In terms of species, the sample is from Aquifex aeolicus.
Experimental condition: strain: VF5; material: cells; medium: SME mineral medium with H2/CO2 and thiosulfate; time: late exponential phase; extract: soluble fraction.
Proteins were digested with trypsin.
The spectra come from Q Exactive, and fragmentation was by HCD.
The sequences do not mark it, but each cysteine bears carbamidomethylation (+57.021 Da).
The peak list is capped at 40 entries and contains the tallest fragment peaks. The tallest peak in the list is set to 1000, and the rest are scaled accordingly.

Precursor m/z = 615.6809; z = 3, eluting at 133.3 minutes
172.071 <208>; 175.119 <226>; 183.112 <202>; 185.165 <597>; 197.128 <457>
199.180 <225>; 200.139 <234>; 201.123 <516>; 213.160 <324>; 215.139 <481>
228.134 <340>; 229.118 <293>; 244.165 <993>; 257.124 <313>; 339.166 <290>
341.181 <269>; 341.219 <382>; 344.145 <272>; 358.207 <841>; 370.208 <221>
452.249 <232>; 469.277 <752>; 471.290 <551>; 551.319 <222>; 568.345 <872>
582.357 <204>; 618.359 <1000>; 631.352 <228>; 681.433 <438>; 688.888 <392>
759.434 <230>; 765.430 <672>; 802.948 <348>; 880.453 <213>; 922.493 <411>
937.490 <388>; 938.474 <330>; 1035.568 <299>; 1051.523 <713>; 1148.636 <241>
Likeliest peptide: VLQQVIINGDFFINPK
Certainty: 0.99
Modifications: none | Chemical formula: C87H137N21O23 | Calculated monoisotopic mass: 1844.0196 Da | Precursor mass error: +0.7 ppm | Share of listed intensity explained: 68% | Cleavages seen: 13 of 15 | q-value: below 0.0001
Annotation:
  618.36 y5
  244.17 y2
  568.35 b5
  358.21 y3
  469.28 b4
  1051.52 y9
  765.43 y6
  185.17 a2
  471.29 y4
  681.43 b6
  688.89 y12(2+)
  937.49 y8
  341.22 b3
  228.13 QV internal
  213.16 b2
  257.12 QQ internal
  341.18 y3-17
  200.14 QV-28 internal
  452.25 b4-17
  551.32 b5-17
  370.21 LQQ internal
  880.45 y7
  172.07 NG internal